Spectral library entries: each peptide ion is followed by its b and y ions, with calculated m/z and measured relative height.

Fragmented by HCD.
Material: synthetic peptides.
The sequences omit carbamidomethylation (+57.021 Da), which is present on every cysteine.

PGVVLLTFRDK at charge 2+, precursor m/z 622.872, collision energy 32
  147.113	16 [y1]
  155.081	64 [b2]
  254.150	100 [b3]
  262.140	2 [y2]
  353.218	51 [b4]
  418.241	5 [y3]
  446.766	3 [y7 2+]
  466.302	24 [b5]
  492.305	3 [b9 2+]
  496.300	4 [y8 2+]
  545.835	5 [y9 2+]
  549.819	3 [b10 2+]
  565.309	15 [y4]
  574.345	8 [y10 2+]
  579.386	8 [b6]
  666.357	56 [y5]
  680.434	1 [b7]
  779.441	78 [y6]
  892.525	89 [y7]
  983.604	2 [b9]
  991.594	58 [y8]
  1090.662	10 [y9]
  1098.631	4 [b10]
  1147.683	24 [y10]

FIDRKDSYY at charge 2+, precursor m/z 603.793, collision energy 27
  182.081	59 [y1]
  261.160	33 [b2]
  345.145	48 [y2]
  388.208	11 [b6 2+]
  416.203	15 [y6 2+]
  431.725	17 [b7 2+]
  473.717	10 [y7 2+]
  513.256	100 [b8 2+]
  530.259	22 [y8 2+]
  660.383	14 [b5]
  675.298	7 [y5]
  775.410	62 [b6]
  831.400	19 [y6]
  862.442	48 [b7]
  946.427	69 [y7]
  1025.505	51 [b8]
  1059.510	17 [y8]

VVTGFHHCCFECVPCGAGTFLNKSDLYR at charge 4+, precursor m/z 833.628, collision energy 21
  175.119	2 [y1]
  199.144	9 [b2]
  451.266	2 [y3]
  504.282	2 [b5]
  549.734	3 [b9 2+]
  566.947	19 [y15 3+]
  623.268	4 [b10 2+]
  653.313	3 [y17 3+]
  653.325	3 [y5]
  687.790	10 [b11 2+]
  721.375	2 [y13 2+]
  767.805	20 [b12 2+]
  778.399	3 [b7]
  801.391	4 [y14 2+]
  817.339	35 [b13 2+]
  849.917	100 [y15 2+]
  895.463	2 [y7]
  899.451	8 [y16 2+]
  938.430	2 [b8]
  979.467	7 [y17 2+]
  1011.440	2 [y25 3+]
  1043.988	5 [y18 2+]
  1117.522	3 [y19 2+]
  1313.685	2 [y11]
  1633.671	2 [b13]

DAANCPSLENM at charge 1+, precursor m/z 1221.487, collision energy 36
  150.058	12 [y1]
  187.071	47 [b2]
  258.108	45 [b3]
  264.101	37 [y2]
  372.151	100 [b4]
  393.144	20 [y3]
  506.228	16 [y4]
  532.182	95 [b5]
  690.313	81 [y6]
  850.343	10 [y7]